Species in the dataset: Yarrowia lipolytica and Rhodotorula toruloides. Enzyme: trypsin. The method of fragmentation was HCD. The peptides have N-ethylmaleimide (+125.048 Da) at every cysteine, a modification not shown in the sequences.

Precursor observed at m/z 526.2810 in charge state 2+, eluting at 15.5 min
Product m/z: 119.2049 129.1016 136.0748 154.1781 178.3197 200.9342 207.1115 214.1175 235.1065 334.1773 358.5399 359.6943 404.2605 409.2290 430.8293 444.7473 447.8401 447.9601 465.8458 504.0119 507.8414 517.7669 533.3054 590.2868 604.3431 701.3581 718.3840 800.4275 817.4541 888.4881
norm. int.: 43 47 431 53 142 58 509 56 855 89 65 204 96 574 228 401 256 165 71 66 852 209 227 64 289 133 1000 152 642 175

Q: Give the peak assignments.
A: 129.1016 [y1-H2O+]; 136.0748 [immonium Y]; 207.1115 [a2+]; 214.1175 [int. VN]; 235.1065 [b2+]; 334.1773 [b3+]; 359.6943 [y6++]; 404.2605 [y3+]; 409.2290 [y7++]; 444.7473 [y8++]; 517.7669 [parent-NH3++]; 533.3054 [y4+]; 604.3431 [y5+]; 701.3581 [y6-NH3+]; 718.3840 [y6+]; 800.4275 [y7-NH3+]; 817.4541 [y7+]; 888.4881 [y8+]

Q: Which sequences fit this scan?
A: YAVNAETRK
Confidence: firm, 99%

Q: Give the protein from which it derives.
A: BY PROTMAP: gi|342319282|gb|EGU11231.1| Metallopeptidase MepB [Rhodotorula glutinis ATCC 204091] (FGENESH: predicted gene_1.795, A0A0K3C5I1, Rhodotorula toruloides), residues 291 to 299; the same sequence is also encoded elsewhere (other genes: 1).